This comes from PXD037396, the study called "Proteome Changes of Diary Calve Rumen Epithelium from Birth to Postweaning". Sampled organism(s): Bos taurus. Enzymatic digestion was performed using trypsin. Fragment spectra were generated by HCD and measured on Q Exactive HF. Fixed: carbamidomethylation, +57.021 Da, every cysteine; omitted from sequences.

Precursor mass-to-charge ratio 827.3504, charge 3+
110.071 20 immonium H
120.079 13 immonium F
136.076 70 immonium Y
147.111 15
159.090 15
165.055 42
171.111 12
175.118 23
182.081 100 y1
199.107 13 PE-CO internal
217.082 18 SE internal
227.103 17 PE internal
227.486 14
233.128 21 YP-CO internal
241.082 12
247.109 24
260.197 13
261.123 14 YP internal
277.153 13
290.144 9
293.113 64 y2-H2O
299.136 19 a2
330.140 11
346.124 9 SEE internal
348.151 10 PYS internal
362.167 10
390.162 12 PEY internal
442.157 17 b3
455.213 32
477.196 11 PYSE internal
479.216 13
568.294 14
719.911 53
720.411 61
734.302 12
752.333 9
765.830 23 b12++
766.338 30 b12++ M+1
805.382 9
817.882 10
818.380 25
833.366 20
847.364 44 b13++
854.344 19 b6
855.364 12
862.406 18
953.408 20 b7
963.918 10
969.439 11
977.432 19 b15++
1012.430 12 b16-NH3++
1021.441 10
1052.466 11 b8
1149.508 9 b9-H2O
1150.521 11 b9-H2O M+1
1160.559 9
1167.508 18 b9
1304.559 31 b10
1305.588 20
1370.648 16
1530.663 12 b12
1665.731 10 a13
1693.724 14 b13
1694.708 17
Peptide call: YYDFQHVVDHPEYPYSEEY
Probability: 0.99
Modifications: none
Molecular formula: C117H146N24O37
Monoisotopic mass: 2479.0281 Da
Mass error: +0.5 ppm
Cleavages seen: 10 of 18
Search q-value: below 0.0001
From protein: NADP-dependent oxidoreductase domain-containing protein (LOC527068, M0QW04)
Location: 305-323
Taxon: Bos taurus